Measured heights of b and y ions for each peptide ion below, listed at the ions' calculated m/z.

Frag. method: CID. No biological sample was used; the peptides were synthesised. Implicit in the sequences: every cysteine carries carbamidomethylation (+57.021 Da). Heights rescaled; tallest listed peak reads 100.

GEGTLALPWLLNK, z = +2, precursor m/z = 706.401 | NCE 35
244.093 2 b3
261.156 5 y2
345.140 3 b4
374.240 5 y3
442.274 1 y7^2
458.225 7 b5
487.324 5 y4
529.262 8 b6
534.334 1 y9^2
584.858 1 y10^2
613.369 3 y11^2
642.346 32 b7
673.403 2 y5
677.890 1 y12^2
739.398 1 b8
770.456 100 y6
883.540 42 y7
925.478 3 b9
954.577 44 y8
1038.562 6 b10
1067.661 13 y9
1151.646 9 b11
1168.709 1 y10
1225.730 2 y11
1265.689 4 b12

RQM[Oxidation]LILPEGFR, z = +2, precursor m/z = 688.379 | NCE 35
285.167 3 b2
303.156 1 y5^2
322.187 2 y2
379.209 100 y3
432.202 4 b3
499.279 1 b8^2
527.789 3 b9^2
545.286 12 b4
546.299 3 y9^2
601.324 4 b10^2
605.304 11 y5
658.370 29 b5
718.388 9 y6
771.455 31 b6
831.472 9 y7
868.507 1 b7
944.556 6 y8
997.550 77 b8
1054.571 4 b9
1091.592 4 y9
1201.640 11 b10
1219.650 13 y10

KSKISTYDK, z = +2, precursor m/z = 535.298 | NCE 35
216.134 1 b2
229.160 1 b4^2
262.140 1 y2
307.145 1 y5^2
323.200 1 b6^2
344.229 8 b3
363.687 2 y6^2
404.732 2 b7^2
425.203 1 y3
457.313 1 b4
462.245 3 b8^2
471.251 2 y8^2
526.251 100 y4
544.345 1 b5
613.283 1 y5
645.393 1 b6
726.367 61 y6
808.456 2 b7
854.462 1 y7
923.483 14 b8
941.494 4 y8

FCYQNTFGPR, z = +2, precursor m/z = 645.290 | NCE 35
272.172 7 y2
308.106 38 b2
329.193 26 y3
346.180 1 y6^2
471.170 9 b3
476.262 22 y4
491.741 2 y8^2
571.756 16 y9^2
577.309 15 y5
599.228 9 b4
691.352 30 y6
713.271 6 b5
814.319 7 b6
819.411 31 y7
961.387 7 b7
982.474 100 y8
1018.409 2 b8
1115.462 1 b9
1142.505 1 y9

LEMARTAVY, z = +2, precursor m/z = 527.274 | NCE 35
182.081 31 y1
243.134 28 b2
281.150 18 y2
301.160 1 b5^2
305.171 1 y5^2
340.690 1 y6^2
351.684 1 b6^2
352.187 1 y3
374.174 4 b3
387.202 9 b7^2
406.210 5 y7^2
436.737 70 b8^2
445.212 3 b4
453.234 4 y4
470.731 1 y8^2
601.313 11 b5
609.336 7 y5
680.373 13 y6
702.360 3 b6
773.397 37 b7
811.413 68 y7
872.466 100 b8
940.456 3 y8

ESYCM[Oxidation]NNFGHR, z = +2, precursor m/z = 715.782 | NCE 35
312.178 51 y2
315.659 2 y5^2
369.199 62 y3
380.145 2 b3
446.198 13 y7^2
516.268 28 y4
526.213 26 y8^2
540.176 9 b4
607.745 65 y9^2
628.727 45 b10^2
630.311 38 y5
651.261 94 y10^2
687.211 100 b5
744.354 45 y6
801.254 7 b6
891.389 30 y7
915.297 18 b7
1051.420 26 y8
1214.483 11 y9
1256.446 27 b10
1301.515 4 y10

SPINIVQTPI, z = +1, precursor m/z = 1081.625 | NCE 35
330.202 1 y3
412.219 2 b4
458.261 1 y4
525.303 10 b5
557.329 1 y5
624.372 15 b6
670.413 1 y6
752.430 15 b7
784.456 1 y7
853.478 100 b8
950.531 2 b9
994.593 1 y9

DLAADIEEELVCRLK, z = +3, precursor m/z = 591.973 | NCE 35
208.653 1 y3^2
229.118 7 b2
260.197 1 y2
288.668 1 y4^2
300.155 3 b3
371.193 1 b4
394.744 1 y6^2
416.298 1 y3
459.266 1 y7^2
486.219 1 b5
523.787 1 y8^2
576.329 1 y4
599.304 1 b6
644.850 2 y10^2
675.397 1 y5
702.364 9 y11^2
737.882 30 y12^2
773.401 100 y13^2
788.481 1 y6
814.403 1 b14^2
829.943 1 y14^2
917.524 1 y7
986.431 1 b9
1099.515 1 b10
1198.584 1 b11

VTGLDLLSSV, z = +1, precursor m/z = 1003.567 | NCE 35
292.150 1 y3
371.229 2 b4
405.234 1 y4
486.256 8 b5
518.318 4 y5
599.340 35 b6
633.345 4 y6
712.424 100 b7
746.429 2 y7
799.456 25 b8
803.451 7 y8
886.488 37 b9
904.499 5 y9